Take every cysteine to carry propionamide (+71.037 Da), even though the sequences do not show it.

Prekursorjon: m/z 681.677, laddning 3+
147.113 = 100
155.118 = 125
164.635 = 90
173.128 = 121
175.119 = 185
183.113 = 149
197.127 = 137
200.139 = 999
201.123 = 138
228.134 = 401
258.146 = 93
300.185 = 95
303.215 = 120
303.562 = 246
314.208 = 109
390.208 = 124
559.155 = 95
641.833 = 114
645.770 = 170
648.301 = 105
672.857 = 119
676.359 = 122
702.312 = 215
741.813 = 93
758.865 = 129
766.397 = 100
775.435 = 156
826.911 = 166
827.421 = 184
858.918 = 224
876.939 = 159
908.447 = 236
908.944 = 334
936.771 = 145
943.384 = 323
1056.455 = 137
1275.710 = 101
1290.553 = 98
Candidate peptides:
  NIVSLLLSM[Oxidation]LGHDEDNTR (99%)
Mods: oxidation on M9 | Calculated monoisotopic mass: 2042.0103 Da | Share of listed intensity explained: 66% | Cleavages seen: 9 of 17 | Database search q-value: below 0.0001
Ion assignments:
* 173.128 = internal SL-CO
* 175.119 = y1
* 183.113 = internal SL-H2O
* 200.139 = a2
* 201.123 = internal SL
* 228.134 = b2
* 314.208 = internal SLL
* 390.208 = y3
* 645.770 = y11++
* 702.312 = y12++
* 758.865 = y13++
* 826.911 = y15-CH4SO++
* 827.421 = b15++
* 858.918 = y15++
* 908.447 = y16++
* 908.944 = y16++ iso1
* 943.384 = y8
* 1056.455 = y9
* 1290.553 = y11

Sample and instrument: Species: Bos taurus. Protease for the digest: trypsin. Tandem mass spectra were obtained on Q Exactive HF.